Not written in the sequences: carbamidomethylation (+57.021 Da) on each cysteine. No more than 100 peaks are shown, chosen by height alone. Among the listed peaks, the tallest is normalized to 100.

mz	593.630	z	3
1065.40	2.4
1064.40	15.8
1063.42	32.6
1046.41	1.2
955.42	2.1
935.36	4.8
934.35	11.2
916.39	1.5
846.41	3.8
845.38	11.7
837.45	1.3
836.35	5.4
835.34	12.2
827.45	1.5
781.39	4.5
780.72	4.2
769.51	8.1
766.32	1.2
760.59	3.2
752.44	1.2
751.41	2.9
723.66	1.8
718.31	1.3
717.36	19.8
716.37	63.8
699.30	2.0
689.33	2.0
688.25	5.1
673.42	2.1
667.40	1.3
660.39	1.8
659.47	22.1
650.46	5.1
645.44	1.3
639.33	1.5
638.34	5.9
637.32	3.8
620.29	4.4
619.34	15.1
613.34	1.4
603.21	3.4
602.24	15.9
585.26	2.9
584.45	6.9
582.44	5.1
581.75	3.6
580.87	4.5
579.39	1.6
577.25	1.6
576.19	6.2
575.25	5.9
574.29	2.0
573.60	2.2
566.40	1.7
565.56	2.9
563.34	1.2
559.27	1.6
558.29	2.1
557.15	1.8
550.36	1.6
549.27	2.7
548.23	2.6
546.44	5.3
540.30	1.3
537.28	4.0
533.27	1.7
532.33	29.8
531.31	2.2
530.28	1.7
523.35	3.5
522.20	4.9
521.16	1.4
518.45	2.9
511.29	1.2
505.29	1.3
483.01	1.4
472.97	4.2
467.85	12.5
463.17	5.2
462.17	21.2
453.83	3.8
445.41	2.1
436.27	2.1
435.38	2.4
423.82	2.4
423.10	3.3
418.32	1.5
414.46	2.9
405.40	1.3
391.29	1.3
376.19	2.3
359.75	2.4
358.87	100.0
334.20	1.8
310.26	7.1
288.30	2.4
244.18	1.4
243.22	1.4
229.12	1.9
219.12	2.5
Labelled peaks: 288.30 -> y2 +LR, 435.38 -> y3 +F, 522.20 -> y4 +S, 619.34 -> y5 +P, 716.37 -> y6 +P, 358.87 -> y6++, 845.38 -> y7 +E, 546.44 -> y9++ +FV, 659.47 -> y11++ +PE, 219.12 -> b2 +AF, 462.17 -> b4 +DQ, 688.25 -> b6 +PE, 835.34 -> b7 +F, 934.35 -> b8 +V, 467.85 -> b8++, 1063.42 -> b9 +E, 532.33 -> b9++, 699.30 -> y6-NH3, 463.17 -> b4 iso1, 689.33 -> b6 iso1, 717.36 -> y6 iso1, 836.35 -> b7 iso1, 846.41 -> y7 iso1, 935.36 -> b8 iso1, 1064.40 -> b9 iso1
Peptide: AFDQPEFVEPPSFLR
Probability correct: 0.99
Bonds covered: 10 of 14; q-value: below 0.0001; Neutral mass: 1777.868 Da

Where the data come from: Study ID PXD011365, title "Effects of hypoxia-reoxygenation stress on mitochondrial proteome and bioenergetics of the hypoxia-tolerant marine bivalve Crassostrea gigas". The sample was obtained from Magallana gigas. Recorded for this sample: material: gill mitochondria; extract: phosphoprotein-enriched mitochondrial proteins. The protease here was trypsin. MS2 resolution: low (0.5 m/z tolerance).